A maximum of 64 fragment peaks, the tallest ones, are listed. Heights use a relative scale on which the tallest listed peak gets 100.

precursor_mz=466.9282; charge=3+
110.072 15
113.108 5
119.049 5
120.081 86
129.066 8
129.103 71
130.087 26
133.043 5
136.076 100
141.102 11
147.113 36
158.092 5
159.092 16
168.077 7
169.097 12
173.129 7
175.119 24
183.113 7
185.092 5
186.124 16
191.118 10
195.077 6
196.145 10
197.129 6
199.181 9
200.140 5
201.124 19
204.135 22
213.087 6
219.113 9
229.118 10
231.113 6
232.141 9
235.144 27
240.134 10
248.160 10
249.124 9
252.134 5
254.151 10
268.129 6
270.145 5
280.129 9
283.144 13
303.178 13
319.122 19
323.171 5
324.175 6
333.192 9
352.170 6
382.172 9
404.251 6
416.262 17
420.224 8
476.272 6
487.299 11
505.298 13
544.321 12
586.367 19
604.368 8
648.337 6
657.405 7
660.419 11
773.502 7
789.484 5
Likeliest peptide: VYFAEK(cam)VTSLGK
Probability correct: 70%
Alternatives: (cam)-VYFAEKVTSLGK, 20%
The fragments leave the site open.
Assigned peaks (first sequence):
147.11 y(1)
204.14 y(2)
404.25 y(4)
505.30 y(5)
604.37 y(6)
789.48 y(7)
129.10 y(1)-H2O
130.09 y(1)-NH3
186.12 y(2)-H2O
235.14 a(2)
120.08 imm F
136.08 imm Y

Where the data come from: organism=Mus musculus. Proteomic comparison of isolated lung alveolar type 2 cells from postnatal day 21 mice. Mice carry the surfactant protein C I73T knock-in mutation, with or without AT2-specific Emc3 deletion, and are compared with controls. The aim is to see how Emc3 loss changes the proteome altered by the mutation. The sample: strain: C57BL/6J; material: isolated lung alveolar type 2 cells; genotype: Sftpc I73T knock-in with Emc3 deletion in AT2 cells (I73T/CreERT;Emc3 flox/flox). Protease for the digest: trypsin. Instrument used: Q Exactive HF. Fragmentation used: HCD.